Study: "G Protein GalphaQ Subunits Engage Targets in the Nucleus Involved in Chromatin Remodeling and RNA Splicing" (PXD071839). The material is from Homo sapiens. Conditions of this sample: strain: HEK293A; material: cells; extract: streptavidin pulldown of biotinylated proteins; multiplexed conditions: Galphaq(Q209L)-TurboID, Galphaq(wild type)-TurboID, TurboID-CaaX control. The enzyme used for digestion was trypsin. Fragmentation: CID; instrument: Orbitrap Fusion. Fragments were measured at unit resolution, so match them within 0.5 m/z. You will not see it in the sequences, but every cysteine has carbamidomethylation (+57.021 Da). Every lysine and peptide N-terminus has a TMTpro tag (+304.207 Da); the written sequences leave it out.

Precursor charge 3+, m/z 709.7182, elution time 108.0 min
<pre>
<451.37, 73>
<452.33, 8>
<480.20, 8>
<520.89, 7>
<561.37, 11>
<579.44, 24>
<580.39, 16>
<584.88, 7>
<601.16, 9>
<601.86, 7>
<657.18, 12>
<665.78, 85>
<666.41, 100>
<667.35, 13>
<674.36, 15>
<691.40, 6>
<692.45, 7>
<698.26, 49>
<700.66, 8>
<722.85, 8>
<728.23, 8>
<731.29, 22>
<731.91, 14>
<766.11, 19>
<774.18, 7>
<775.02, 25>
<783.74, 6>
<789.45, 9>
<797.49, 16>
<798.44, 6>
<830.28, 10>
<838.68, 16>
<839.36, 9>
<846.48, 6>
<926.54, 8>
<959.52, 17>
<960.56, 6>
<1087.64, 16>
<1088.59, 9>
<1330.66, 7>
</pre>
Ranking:
* QQIDGLQNEMSQK - 99%
Molecular formula: C77[13C]14H153N21[15N]4O30S
Mass error: +1.9 ppm
Share of listed intensity explained: 75%
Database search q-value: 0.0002
From protein: A-kinase anchor protein 9 (AKAP9, Q99996)
Protein positions: 665-677
Species: Homo sapiens
Explained peaks: 666.41 is y3; 665.78 is b9++; 451.37 is y1; 775.02 is b11++ or y11-H2O++; 579.44 is y2; 731.29 is b10++; 766.11 is b11-H2O++; 959.52 is b6; 797.49 is y4; 1087.64 is b7; 674.36 is b3; 667.35 is y3 isotope; 561.37 is b2; 1088.59 is b7 isotope; 789.45 is b4; 601.16 is b8++; 480.20 is b6++; 926.54 is y5; 722.85 is b10-H2O++ or b10-NH3++; 452.33 is y1 isotope; 584.88 is y7++; 520.89 is y6++; 1330.66 is b9; 846.48 is b5; 960.56 is b6 isotope; 798.44 is y4 isotope